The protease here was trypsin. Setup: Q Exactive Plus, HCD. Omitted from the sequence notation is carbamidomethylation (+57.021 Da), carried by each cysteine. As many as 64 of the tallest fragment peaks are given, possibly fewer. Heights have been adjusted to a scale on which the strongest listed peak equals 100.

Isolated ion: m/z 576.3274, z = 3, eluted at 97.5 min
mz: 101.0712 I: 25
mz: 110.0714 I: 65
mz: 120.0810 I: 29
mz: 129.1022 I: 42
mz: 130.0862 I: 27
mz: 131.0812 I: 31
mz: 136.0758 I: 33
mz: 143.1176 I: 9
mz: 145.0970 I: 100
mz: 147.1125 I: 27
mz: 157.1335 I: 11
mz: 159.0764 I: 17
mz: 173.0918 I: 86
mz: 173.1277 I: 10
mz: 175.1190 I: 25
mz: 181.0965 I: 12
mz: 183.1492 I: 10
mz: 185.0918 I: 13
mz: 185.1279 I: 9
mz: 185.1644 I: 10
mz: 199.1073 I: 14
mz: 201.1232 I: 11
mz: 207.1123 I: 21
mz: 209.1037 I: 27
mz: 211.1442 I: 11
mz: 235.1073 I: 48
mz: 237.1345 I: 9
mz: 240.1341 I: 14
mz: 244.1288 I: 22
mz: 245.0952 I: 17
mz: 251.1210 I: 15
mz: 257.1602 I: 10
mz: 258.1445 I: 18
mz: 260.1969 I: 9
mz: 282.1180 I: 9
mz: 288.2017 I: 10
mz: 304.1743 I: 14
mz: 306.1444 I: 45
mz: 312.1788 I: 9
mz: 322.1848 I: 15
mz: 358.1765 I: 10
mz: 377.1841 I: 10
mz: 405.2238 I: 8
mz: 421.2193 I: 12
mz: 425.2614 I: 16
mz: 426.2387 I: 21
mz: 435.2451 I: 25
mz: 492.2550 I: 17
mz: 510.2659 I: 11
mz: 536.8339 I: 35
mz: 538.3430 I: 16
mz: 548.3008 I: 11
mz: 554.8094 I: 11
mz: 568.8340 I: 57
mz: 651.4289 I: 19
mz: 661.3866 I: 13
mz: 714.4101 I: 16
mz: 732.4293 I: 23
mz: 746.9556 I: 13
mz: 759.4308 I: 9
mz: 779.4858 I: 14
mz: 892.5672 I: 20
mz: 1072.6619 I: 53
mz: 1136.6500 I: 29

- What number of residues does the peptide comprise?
  Peptide length = 15 residues.

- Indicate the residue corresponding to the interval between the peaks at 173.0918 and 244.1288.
  The step is 71.0370; alanine (A) has residue mass 71.0371 and matches it.

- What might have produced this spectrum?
  - TAAYAIPM[Oxidation]LQLLLHR | high, 99%

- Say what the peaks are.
  a2 145.0970, b2 173.0918, imm. H 110.0714, y9++ 568.8340, y9-CH4SO 1072.6619, int. AAY 306.1444, y9-CH4SO++ 536.8339, imm. Y 136.0758, y9 1136.6500, imm. Q 101.0712, y1 175.1190, b3 244.1288, y7 892.5672, y5 651.4289, y3 425.2614, y4 538.3430, y6 779.4858, int. IPM[Oxidation] 358.1765, int. AAYA 377.1841, y2 312.1788

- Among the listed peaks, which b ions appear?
  b2 and b3.

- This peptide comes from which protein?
  Probable ATP-dependent RNA helicase DDX56 (DDX56, Q9NY93), residues 58 to 72.